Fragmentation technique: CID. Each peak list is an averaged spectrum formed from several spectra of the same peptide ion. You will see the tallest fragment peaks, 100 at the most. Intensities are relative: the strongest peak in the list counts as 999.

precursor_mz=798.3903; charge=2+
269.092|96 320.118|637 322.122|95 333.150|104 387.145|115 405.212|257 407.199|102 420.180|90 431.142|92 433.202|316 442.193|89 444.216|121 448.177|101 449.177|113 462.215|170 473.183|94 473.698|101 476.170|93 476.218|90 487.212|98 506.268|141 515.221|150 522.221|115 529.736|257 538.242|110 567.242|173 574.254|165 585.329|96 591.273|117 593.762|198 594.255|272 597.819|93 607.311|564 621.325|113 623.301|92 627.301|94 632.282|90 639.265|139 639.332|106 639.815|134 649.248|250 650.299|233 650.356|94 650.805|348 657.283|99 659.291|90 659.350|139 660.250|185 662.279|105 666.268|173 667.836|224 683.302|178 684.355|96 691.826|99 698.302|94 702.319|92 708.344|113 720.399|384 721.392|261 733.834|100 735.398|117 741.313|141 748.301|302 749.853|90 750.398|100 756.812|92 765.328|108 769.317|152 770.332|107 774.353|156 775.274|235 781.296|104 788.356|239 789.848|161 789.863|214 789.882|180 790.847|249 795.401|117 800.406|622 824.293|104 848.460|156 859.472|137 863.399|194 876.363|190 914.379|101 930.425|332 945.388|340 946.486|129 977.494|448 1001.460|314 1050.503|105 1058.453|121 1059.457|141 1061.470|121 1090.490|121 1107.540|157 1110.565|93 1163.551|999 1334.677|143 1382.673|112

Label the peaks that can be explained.
1163.551,y10
320.118,b3
607.311,y5
977.494,y8
720.399,y6
433.202,b4
748.301,b7
721.392,y6 iso1
405.212,a4
876.363,b8
789.882,p-NH3^2
848.460,y7
506.268,y4
1090.490,b10
387.145,int EEQ
407.199,y3

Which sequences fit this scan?
- DFGIGEEQLTVMTR (99%)

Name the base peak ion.
mz=1163.551; ion=y10; description=the last 10 residues (GEEQLTVMTR), charge 1+

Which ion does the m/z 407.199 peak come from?
The signal at m/z 407.199 corresponds to y3, namely the last 3 residues (MTR), charge 1+.

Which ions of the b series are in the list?
b3, b4, b7, b8 and b10.

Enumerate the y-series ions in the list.
y3, y4, y5, y6, y7, y8 and y10.